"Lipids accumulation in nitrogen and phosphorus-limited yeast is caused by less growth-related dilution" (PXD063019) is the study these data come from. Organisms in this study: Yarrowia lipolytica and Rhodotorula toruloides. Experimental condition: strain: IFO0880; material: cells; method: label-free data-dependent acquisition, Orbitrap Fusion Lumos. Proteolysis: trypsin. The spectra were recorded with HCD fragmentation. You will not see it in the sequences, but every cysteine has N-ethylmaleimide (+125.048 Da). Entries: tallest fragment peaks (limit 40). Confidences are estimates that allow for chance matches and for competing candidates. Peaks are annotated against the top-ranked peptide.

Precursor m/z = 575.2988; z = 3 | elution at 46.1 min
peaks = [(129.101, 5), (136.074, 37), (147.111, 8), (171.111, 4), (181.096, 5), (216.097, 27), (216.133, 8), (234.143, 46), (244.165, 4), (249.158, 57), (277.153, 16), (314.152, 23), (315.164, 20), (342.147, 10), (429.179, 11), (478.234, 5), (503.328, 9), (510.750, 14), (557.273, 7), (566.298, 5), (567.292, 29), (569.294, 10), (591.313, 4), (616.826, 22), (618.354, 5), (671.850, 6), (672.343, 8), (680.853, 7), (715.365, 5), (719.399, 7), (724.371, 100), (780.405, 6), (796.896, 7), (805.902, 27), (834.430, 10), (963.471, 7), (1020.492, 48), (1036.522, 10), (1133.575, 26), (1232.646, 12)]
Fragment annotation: 147.11: y1 +K | 503.33: y4 +SLR | 618.35: y5 +D | 719.40: y6 +T | 834.43: y7 +D | 963.47: y8 +E | 1020.49: y9 +G | 510.75: y9^2 | 1133.58: y10 +I | 567.29: y10^2 | 1232.65: y11 +V | 616.83: y11^2 | 680.85: y12^2 +Q | 724.37: y13^2 +S | 805.90: y14^2 +Y | 277.15: b2 +LY | 591.31: b5 +SQV | 129.10: y1-H2O | 671.85: y12-H2O^2 | 672.34: y12-NH3^2 | 715.37: y13-H2O^2 | 796.90: y14-H2O^2 | 249.16: a2 | 569.29: p-H2O^3 | 171.11: internal-IG | 216.10: internal-SQ | 315.16: internal-SQV | 136.07: Imm-Y
Assignment: LYSQVIGEDTDSLRK (prob. 99%)
Modified residues: none
Calculated mass: 1722.8788 Da
Precursor error: -2.5 ppm
Explained intensity: 79%
Bonds covered: 12 of 14
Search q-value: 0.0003